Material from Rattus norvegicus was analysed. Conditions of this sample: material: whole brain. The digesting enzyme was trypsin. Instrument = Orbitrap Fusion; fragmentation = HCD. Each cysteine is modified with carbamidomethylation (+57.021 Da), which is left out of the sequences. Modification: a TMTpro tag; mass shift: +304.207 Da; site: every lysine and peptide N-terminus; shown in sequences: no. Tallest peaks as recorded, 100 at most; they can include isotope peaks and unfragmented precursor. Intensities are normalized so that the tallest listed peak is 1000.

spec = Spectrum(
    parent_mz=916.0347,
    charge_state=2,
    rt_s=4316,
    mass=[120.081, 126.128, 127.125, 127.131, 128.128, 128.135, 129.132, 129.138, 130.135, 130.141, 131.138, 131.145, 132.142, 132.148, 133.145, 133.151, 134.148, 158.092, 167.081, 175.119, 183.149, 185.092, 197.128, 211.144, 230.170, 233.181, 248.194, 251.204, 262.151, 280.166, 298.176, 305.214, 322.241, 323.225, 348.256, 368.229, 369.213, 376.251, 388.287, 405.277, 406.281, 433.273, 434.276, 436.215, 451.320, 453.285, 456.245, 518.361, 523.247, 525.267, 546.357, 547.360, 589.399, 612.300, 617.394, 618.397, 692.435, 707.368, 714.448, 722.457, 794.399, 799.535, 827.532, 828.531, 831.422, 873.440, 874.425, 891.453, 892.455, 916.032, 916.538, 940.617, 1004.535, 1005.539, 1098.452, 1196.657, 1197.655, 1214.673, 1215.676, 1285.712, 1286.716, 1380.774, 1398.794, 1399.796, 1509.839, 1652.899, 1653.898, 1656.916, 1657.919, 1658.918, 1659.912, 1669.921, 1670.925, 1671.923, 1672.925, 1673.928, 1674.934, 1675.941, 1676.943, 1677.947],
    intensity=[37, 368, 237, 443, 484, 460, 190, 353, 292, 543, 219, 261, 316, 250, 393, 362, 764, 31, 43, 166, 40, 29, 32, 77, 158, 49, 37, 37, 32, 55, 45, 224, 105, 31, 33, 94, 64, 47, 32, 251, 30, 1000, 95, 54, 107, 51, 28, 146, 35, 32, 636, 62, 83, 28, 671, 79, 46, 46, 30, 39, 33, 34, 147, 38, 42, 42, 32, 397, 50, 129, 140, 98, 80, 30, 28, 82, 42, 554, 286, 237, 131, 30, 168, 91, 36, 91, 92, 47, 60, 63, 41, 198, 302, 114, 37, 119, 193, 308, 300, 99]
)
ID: QLAPLLPSLASSSSR
Confidence in the match: 0.99
Modifications: only the fixed ones
Formula: C74[13C]7H140N20[15N]2O25
Share of listed intensity explained: 80%
Bond coverage: 12 of 14
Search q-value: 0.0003
Protein match: Heterogeneous nuclear ribonucleoprotein D-like (Hnrnpdl, A0A0G2KAZ7)
Location: 37-51
Organism: Rattus norvegicus
Peak annotations: 175.119 is y1 | 262.151 is y2 | 436.215 is y4 | 523.247 is y5 | 707.368 is y7 | 794.399 is y8 | 891.453 is y9 | 1004.535 is y10 | 1214.673 is y12 | 1285.712 is y13 | 1398.794 is y14 | 433.273 is b1 | 546.357 is b2 | 617.394 is b3 | 714.448 is b4 | 827.532 is b5 | 940.617 is b6 | 158.092 is y1-NH3 | 873.440 is y9-H2O | 874.425 is y9-NH3 | 1196.657 is y12-H2O | 1380.774 is y14-H2O | 405.277 is a1 | 518.361 is a2 | 589.399 is a3 | 799.535 is a5 | 916.032 is precursor^2+ | 167.081 is internal PS-H2O | 183.149 is internal PL-CO | 185.092 is internal PS | 211.144 is internal PL | 280.166 is internal LPS-H2O | 298.176 is internal LPS | 369.213 is internal PSLA | 456.245 is internal PSLAS | 305.214 is intact tag | 126.128 is reporter | 127.125 is reporter | 127.131 is reporter | 128.128 is reporter | 128.135 is reporter | 129.132 is reporter | 129.138 is reporter | 130.135 is reporter | 130.141 is reporter | 131.138 is reporter | 131.145 is reporter | 132.142 is reporter | 132.148 is reporter | 133.145 is reporter | 133.151 is reporter | 134.148 is reporter | 406.281 is a1 M+1 | 434.276 is b1 M+1 | 547.360 is b2 M+1 | 618.397 is b3 M+1 | 828.531 is b5 M+1 | 892.455 is y9 M+1 | 916.538 is precursor^2+ M+1 | 1005.539 is y10 M+1 | 1197.655 is y12-H2O M+1 | 1215.676 is y12 M+1 | 1286.716 is y13 M+1 | 1399.796 is y14 M+1